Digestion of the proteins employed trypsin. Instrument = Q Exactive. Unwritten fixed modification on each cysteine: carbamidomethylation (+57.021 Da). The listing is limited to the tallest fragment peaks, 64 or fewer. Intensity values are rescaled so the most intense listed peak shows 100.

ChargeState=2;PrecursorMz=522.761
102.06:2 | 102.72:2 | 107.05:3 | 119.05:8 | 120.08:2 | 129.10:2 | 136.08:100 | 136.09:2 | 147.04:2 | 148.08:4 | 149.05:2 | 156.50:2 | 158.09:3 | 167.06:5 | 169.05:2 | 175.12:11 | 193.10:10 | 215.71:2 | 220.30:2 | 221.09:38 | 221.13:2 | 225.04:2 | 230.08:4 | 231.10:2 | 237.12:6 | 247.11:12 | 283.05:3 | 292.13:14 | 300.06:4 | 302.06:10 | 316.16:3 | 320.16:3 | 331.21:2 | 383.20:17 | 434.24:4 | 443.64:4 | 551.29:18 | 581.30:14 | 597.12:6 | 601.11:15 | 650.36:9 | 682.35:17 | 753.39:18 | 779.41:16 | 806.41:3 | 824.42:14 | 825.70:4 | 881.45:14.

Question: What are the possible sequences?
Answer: YGAATFTSAR
Estimated probability: 99%

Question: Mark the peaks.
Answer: imm. Y (136.08); b2 (221.09); y7 (753.39); y6 (682.35); y9 (881.45); y5 (581.30); y8 (824.42); b3 (292.13); y1 (175.12); a2 (193.10); y4 (434.24); y8-H2O (806.41); internal ATF (320.16); y3-NH3 (316.16); y1-NH3 (158.09); imm. F (120.08)

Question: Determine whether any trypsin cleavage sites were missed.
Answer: No, none.